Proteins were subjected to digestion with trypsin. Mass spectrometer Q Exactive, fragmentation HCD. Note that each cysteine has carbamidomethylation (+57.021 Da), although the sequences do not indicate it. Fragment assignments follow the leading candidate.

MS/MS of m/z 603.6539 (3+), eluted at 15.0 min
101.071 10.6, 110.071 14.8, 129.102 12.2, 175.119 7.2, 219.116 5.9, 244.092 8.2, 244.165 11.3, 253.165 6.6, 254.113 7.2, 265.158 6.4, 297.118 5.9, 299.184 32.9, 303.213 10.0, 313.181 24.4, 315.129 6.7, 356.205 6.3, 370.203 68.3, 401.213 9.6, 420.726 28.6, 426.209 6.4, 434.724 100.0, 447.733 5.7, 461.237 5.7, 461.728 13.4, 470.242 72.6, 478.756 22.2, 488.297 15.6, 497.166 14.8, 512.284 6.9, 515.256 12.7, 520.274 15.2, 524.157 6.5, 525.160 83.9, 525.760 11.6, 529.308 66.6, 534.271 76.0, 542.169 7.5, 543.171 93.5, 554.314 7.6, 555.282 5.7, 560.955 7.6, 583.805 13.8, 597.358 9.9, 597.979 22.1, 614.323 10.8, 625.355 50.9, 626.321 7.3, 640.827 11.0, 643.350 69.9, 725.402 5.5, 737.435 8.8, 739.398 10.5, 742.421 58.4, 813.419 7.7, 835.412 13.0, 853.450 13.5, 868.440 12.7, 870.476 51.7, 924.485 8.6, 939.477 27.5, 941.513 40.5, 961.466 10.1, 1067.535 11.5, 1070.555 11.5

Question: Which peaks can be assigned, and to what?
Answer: 303.213 y2 +RK; 529.308 y4 +PE; 265.158 y4++; 643.350 y5 +N; 742.421 y6 +V; 870.476 y7 +Q; 941.513 y8 +A; 1070.555 y9 +E; 488.297 b4; 625.355 b5 +H; 313.181 b5++; 739.398 b6 +N; 370.203 b6++; 868.440 b7 +E; 434.724 b7++; 939.477 b8 +A; 470.242 b8++; 1067.535 b9 +Q; 534.271 b9++; 583.805 b10++ +V; 640.827 b11++ +N; 129.102 y1-H2O; 512.284 y4-NH3; 626.321 y5-NH3; 853.450 y7-NH3; 924.485 y8-NH3; 253.165 b2-NH3; 426.209 b7-NH3++; 461.237 b8-H2O++; 461.728 b8-NH3++; 525.760 b9-NH3++; 597.358 a5; 597.979 precursor-NH3+++; 244.092 int. NE; 297.118 int. NEA-H2O; 315.129 int. NEA; 101.071 imm Q; 110.071 imm H

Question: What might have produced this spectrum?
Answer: LRAFHNEAQVNPERK (confidence 99%)

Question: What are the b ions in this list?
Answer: b4, b5, b6, b7, b8, b9, b10 and b11.